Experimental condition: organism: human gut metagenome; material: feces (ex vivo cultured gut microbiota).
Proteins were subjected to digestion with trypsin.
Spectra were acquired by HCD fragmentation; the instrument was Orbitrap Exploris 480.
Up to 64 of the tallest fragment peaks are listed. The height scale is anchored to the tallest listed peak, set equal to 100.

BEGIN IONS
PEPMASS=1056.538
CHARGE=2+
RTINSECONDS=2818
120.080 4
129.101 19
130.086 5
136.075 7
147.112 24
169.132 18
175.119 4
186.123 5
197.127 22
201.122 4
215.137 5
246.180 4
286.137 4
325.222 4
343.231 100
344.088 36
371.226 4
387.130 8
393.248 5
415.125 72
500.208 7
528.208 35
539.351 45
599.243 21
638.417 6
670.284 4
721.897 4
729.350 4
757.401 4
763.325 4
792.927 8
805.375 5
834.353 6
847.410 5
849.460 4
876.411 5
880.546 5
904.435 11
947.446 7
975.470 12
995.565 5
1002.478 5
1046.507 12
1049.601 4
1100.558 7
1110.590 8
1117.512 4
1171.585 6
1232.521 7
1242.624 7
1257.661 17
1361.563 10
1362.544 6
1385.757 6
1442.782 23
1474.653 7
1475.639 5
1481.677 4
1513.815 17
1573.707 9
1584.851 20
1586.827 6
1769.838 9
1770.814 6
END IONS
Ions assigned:
* 147.112 = y1 +K
* 246.180 = y2 +V
* 343.231 = y3 +P
* 539.351 = y5 +PV
* 638.417 = y6 +V
* 880.546 = y8 +EI
* 995.565 = y9 +D
* 1110.590 = y10 +D
* 1257.661 = y11 +F
* 1385.757 = y12 +K
* 1442.782 = y13 +G
* 721.897 = y13²⁺
* 1513.815 = y14 +A
* 757.401 = y14²⁺
* 1584.851 = y15 +A
* 792.927 = y15²⁺
* 849.460 = y16²⁺ +I
* 344.088 = b3 +C(pyrocam)EA
* 415.125 = b4 +A
* 528.208 = b5 +I
* 599.243 = b6 +A
* 670.284 = b7 +A
* 1002.478 = b10 +GKF
* 1232.521 = b12 +DD
* 1361.563 = b13 +E
* 1474.653 = b14 +I
* 1573.707 = b15 +V
* 1769.838 = b17 +PV
* 129.101 = y1-H2O
* 130.086 = y1-NH3
* 325.222 = y3-H2O
* 876.411 = b17-H2O²⁺
* 387.130 = a4
* 169.132 = internal VP-CO
* 186.123 = internal GK
* 197.127 = internal VP
* 393.248 = internal VPVP
* 120.080 = immonium F
Sequence: C(pyrocam)EAAIAAGKFDDEIVPVPVK (fair)
Observed mass: 2111.061 Da